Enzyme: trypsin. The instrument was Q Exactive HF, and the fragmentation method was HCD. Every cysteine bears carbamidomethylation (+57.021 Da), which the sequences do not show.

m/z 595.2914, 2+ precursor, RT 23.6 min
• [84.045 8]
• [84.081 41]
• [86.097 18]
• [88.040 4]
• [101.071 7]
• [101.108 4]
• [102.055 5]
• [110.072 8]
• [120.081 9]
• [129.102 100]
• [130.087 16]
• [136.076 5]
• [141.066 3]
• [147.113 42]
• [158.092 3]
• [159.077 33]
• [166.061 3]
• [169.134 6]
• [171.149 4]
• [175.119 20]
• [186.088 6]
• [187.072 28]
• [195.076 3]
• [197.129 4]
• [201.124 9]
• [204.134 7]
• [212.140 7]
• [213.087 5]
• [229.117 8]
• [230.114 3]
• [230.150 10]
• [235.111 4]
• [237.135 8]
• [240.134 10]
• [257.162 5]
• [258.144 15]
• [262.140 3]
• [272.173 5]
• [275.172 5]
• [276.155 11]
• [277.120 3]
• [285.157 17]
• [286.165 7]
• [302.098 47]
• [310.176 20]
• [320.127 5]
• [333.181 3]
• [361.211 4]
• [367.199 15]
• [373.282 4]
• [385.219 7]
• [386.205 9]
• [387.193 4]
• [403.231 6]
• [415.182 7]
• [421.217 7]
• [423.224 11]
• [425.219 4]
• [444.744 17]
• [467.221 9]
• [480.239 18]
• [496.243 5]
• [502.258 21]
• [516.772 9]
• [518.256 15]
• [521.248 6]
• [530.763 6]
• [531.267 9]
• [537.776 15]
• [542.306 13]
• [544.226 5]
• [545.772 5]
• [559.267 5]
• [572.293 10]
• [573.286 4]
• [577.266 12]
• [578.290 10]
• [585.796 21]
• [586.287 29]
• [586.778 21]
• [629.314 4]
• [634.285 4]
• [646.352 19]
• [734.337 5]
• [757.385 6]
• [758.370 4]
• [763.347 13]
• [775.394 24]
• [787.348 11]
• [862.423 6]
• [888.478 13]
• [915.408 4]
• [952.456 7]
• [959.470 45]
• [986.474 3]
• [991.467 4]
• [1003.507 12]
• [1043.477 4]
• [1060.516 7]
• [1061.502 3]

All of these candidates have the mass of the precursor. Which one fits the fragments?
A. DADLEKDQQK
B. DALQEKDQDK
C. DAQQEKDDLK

A, sequence DADLEKDQQK. Count the b and y ions that match: 17 for A, 7 for B and 6 for C.

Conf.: confident
Peaks accounted for:
147.113: y1
275.172: y2
403.231: y3
518.256: y4
646.352: y5
775.394: y6
888.478: y7
444.744: y7 2+
1003.507: y8
502.258: y8 2+
537.776: y9 2+
187.072: b2
302.098: b3
415.182: b4
544.226: b5
787.348: b7
915.408: b8
129.102: y1-H2O
130.087: y1-NH3
257.162: y2-H2O
258.144: y2-NH3
385.219: y3-H2O
386.205: y3-NH3
757.385: y6-H2O
758.370: y6-NH3
986.474: y8-NH3
88.040: a1
159.077: a2
586.287: parent-H2O 2+
586.778: parent-NH3 2+
201.124: DL-CO internal
229.117: DL internal
84.045: imm E-H2O
84.081: imm K-NH3
86.097: imm L/I
101.071: imm Q
101.108: imm K
102.055: imm E